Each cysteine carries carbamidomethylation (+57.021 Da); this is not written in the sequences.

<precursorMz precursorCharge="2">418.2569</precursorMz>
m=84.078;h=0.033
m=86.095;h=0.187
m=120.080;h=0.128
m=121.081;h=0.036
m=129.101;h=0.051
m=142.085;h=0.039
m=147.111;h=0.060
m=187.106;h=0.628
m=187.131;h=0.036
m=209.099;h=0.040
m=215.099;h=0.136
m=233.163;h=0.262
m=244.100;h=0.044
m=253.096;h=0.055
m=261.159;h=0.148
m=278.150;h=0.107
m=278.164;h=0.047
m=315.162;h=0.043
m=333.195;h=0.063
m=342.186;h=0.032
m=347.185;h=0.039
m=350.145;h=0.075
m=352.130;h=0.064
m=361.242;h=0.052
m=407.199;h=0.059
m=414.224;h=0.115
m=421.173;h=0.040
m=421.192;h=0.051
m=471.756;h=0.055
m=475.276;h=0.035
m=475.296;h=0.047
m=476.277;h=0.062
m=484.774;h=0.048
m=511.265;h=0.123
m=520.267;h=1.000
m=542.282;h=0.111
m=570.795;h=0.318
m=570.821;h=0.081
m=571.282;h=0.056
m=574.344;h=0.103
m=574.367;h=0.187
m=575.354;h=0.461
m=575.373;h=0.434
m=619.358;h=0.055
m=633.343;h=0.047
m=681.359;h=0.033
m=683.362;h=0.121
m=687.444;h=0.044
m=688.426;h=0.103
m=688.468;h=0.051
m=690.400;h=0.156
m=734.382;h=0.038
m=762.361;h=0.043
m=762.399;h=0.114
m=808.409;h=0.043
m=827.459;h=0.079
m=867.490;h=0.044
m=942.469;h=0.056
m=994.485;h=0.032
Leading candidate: FIVKNSK (about even); FIVSKNK (less likely)
The evidence is split between these peptides.
Assigned peaks (top candidate): 147.111 (y1) | 476.277 (y4) | 575.354 (y5) | 688.426 (y6) | 261.159 (b2) | 129.101 (y1-H2O) | 233.163 (a2) | 86.095 (imm L/I) | 120.080 (imm F)

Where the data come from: The sample is from Homo sapiens. Conditions of this sample: material: induced pluripotent stem cells; strain: 32R1-P32. Digestion of the proteins employed trypsin. The mass spectrometer was TripleTOF 5600.